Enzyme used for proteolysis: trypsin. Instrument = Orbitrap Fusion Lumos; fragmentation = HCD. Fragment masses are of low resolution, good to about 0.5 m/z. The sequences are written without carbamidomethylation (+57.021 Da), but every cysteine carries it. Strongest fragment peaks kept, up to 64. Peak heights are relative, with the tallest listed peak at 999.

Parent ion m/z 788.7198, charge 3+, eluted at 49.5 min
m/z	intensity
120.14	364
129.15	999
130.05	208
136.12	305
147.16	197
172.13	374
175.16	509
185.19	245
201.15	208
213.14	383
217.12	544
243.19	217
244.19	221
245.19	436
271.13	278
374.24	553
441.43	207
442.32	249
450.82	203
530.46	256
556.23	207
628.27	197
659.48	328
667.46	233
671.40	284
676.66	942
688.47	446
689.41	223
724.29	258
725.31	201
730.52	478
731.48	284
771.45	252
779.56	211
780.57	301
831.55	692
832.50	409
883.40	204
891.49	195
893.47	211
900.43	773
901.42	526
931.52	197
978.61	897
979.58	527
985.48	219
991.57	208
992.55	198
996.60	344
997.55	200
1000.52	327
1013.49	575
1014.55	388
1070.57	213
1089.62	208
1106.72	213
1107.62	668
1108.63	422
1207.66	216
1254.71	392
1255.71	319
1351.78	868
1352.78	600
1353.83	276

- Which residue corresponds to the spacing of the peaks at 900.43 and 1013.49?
  The gap comes to 113.06. The residue that fits is leucine or isoleucine (L/I), residue mass 113.08.

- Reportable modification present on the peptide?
  None to report.

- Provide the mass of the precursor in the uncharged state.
  2363.138 Da, i.e. (m/z − 1.00728) × 3.

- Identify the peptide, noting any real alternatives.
  DSEKNNPDIPFEFTAENLKR (0.99)

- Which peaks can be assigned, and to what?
  120.14: Imm-F | 175.16: y1 | 185.19: b2-H2O | 450.82: b8^2 | 530.46: y4 | 556.23: b5-H2O or b10^2 | 628.27: y10^2 | 659.48: y5 | 667.46: y11-H2O^2 | 671.40: b6-NH3 | 676.66: y11^2 | 688.47: b6 | 689.41: b6 isotope | 730.52: y6 | 731.48: y6 isotope | 831.55: y7 | 832.50: y7 isotope | 883.40: b8-NH3 | 900.43: b8 | 901.42: b8 isotope | 978.61: y8 | 979.58: y8 isotope | 985.48: a9 | 1013.49: b9 | 1014.55: b9 isotope | 1089.62: y9-H2O | 1107.62: y9 | 1108.63: y9 isotope | 1254.71: y10 | 1255.71: y10 isotope | 1351.78: y11 | 1352.78: y11 isotope

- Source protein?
  NADH dehydrogenase [ubiquinone] flavoprotein 2, mitochondrial (A0A913WUM1), residues 53 to 72.

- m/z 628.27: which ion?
  m/z 628.27 is labelled y10^2, which refers to the last 10 residues (FEFTAENLKR), charge 2+.

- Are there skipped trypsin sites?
  Yes, 2: after K4 and K19.